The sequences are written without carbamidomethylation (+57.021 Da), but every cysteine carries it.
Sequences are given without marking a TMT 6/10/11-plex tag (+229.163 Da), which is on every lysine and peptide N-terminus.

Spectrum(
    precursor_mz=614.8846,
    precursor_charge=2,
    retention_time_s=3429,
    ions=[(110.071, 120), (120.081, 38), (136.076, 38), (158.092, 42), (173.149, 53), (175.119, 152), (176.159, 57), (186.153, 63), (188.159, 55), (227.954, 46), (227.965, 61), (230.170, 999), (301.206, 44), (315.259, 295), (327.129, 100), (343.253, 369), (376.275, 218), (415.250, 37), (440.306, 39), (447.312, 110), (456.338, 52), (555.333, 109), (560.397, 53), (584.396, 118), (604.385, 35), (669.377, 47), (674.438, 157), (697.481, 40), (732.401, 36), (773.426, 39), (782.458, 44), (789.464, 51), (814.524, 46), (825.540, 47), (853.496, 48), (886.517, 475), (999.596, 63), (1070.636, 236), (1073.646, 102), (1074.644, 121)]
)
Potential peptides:
* LPDNLAK [99%]
Mods: only the fixed ones
Elemental formula: C50[13C]8H99N11[15N]2O15
Precursor mass error: -3.8 ppm
Explained intensity: 64%
Protein match: ATP-dependent RNA helicase Ddx1 (Ddx1, Q9VNV3)
Location: 217-223
Precursor neutral mass: 1227.755 Da
Order not shown by the fragments: none
Peak labels: 230.170 -> cleaved tag, 886.517 -> y6, 343.253 -> b1, 315.259 -> a1, 376.275 -> y1, 674.438 -> y4, 447.312 -> y2, 555.333 -> b3, 327.129 -> PDN internal, 560.397 -> y3, 789.464 -> y5, 853.496 -> b6, 669.377 -> b4, 782.458 -> b5, 440.306 -> b2

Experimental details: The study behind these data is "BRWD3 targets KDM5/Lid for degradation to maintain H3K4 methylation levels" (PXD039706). Sample origin: Drosophila melanogaster. Conditions of this sample: material: embryos; time: 18-24 h after egg laying; extract: anti-HA immunoprecipitation; mixed conditions: BRWD3-HA IP and Oregon-R control IP, 3 replicates each. Digestion was done with trypsin. Instrument: Orbitrap Fusion, HCD.